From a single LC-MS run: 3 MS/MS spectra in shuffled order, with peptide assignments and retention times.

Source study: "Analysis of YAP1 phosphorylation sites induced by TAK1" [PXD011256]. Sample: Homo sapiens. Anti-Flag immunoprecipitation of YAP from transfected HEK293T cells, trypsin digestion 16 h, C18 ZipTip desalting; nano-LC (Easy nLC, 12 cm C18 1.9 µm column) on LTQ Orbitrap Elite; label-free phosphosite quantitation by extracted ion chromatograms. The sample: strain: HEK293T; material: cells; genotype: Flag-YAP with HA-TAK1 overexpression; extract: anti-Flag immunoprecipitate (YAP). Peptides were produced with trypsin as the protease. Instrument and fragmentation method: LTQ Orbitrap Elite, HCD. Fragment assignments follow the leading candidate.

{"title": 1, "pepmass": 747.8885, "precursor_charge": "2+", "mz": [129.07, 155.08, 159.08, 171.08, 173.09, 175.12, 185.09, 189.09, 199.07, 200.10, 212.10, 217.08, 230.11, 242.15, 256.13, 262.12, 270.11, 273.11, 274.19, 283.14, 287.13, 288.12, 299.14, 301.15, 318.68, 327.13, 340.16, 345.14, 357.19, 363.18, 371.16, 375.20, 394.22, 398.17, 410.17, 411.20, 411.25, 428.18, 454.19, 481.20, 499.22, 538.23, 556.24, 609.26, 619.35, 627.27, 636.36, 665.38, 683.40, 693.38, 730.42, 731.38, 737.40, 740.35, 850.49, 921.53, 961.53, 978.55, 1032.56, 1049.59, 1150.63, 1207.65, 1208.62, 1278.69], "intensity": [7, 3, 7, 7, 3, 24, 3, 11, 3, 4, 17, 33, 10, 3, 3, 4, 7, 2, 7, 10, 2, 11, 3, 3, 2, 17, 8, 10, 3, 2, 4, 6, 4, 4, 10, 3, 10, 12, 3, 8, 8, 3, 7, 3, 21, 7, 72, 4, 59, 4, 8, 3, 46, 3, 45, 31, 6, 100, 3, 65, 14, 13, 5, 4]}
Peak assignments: 175.12 (y1 +R) | 274.19 (y2 +V) | 411.25 (y3 +H) | 636.36 (y5 +PQ) | 737.40 (y6 +T) | 850.49 (y7 +L) | 921.53 (y8 +A) | 978.55 (y9 +G) | 1049.59 (y10 +A) | 1150.63 (y11 +T) | 1207.65 (y12 +G) | 1278.69 (y13 +A) | 217.08 (b2 +TD) | 288.12 (b3 +A) | 345.14 (b4 +G) | 394.22 (y3-NH3) | 961.53 (y9-NH3) | 1032.56 (y10-NH3) | 199.07 (b2-H2O) | 270.11 (b3-H2O) | 327.13 (b4-H2O) | 428.18 (b5-H2O) | 499.22 (b6-H2O) | 556.24 (b7-H2O) | 627.27 (b8-H2O) | 740.35 (b9-H2O) | 189.09 (a2) | 129.07 (int(AG)) | 155.08 (int(TA-H2O)) | 159.08 (int(GT)) | 173.09 (int(TA)) | 200.10 (int(AGA)) | 212.10 (int(AGT-H2O)) | 230.11 (int(AGT)) | 242.15 (int(GAL)) | 287.13 (int(GTAG)) | 301.15 (int(AGTA)) | 363.18 (int(PQH))
Candidate: TDAGTAGALTPQHVR
Conf.: almost certain, 99%
Retention time: 17.5 min

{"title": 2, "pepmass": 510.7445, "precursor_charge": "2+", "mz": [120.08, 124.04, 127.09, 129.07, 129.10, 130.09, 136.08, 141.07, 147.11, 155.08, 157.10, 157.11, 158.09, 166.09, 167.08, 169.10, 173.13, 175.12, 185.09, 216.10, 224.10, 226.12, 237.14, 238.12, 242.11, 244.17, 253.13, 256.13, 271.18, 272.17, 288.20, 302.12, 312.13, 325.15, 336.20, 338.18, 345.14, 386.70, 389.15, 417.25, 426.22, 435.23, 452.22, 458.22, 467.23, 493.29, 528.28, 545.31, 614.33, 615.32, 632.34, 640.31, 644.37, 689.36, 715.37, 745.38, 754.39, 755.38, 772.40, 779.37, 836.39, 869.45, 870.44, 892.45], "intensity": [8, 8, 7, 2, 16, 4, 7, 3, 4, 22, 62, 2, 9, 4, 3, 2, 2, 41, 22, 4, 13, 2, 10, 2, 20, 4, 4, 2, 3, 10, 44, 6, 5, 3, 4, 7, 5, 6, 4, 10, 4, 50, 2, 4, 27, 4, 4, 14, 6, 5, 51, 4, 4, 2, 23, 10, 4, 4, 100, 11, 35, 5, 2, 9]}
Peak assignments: 175.12 (y1 +R) | 288.20 (y2 +L) | 417.25 (y3 +E) | 545.31 (y4 +Q) | 632.34 (y5 +S) | 779.37 (y6 +M(ox)) | 836.39 (y7 +G) | 467.23 (y8++ +P) | 185.09 (b2 +SP) | 242.11 (b3 +G) | 389.15 (b4 +M(ox)) | 157.11 (y1-H2O) | 158.09 (y1-NH3) | 271.18 (y2-NH3) | 528.28 (y4-NH3) | 614.33 (y5-H2O) | 615.32 (y5-NH3) | 715.37 (y6-CH4SO) | 772.40 (y7-CH4SO) | 869.45 (y8-CH4SO) | 435.23 (y8-CH4SO++) | 458.22 (y8-H2O++) | 167.08 (b2-H2O) | 224.10 (b3-H2O) | 325.15 (b4-CH4SO) | 157.10 (a2) | 127.09 (int(PG-CO)) | 155.08 (int(PG)) | 216.10 (int(SQ)) | 302.12 (int(PGM(ox))) | 345.14 (int(SQE))
Candidate: SPGM(ox)SQELR
Conf.: almost certain, 99%
Retention time: 16.5 min

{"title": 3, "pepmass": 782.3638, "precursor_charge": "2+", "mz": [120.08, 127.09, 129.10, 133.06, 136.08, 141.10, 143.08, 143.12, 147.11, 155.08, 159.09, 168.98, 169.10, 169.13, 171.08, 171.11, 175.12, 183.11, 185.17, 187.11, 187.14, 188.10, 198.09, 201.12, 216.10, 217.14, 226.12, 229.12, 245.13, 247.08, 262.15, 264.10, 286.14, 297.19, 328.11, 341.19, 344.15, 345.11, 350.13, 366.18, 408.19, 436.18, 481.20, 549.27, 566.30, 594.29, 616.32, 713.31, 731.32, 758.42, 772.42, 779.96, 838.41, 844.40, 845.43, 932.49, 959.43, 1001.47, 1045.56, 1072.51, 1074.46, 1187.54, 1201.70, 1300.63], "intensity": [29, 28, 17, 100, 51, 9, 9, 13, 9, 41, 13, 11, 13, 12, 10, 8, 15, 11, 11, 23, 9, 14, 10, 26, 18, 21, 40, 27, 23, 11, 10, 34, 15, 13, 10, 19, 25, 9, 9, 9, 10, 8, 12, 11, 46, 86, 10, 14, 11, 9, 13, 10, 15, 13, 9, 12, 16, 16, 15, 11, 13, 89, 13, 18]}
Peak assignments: 133.06 (y1 +N) | 264.10 (y2 +M) | 229.12 (b2 +LD) | 344.15 (b3 +D) | 594.29 (b5 +IH) | 838.41 (b7 +PF) | 1001.47 (b8 +Y) | 1072.51 (b9 +A) | 1187.54 (b10 +D) | 1300.63 (b11 +L) | 247.08 (y2-NH3) | 201.12 (a2) | 566.30 (a5) | 217.14 (int(PF-CO)) | 245.13 (int(PF)) | 350.13 (int(YAD)) | 366.18 (int(DIH)) | 408.19 (int(PFY)) | 481.20 (int(DDIH)) | 120.08 (imm(F)) | 136.08 (imm(Y))
Candidate: LDDIHPFYADLMN
Conf.: almost certain, 99%
Retention time: 62.6 min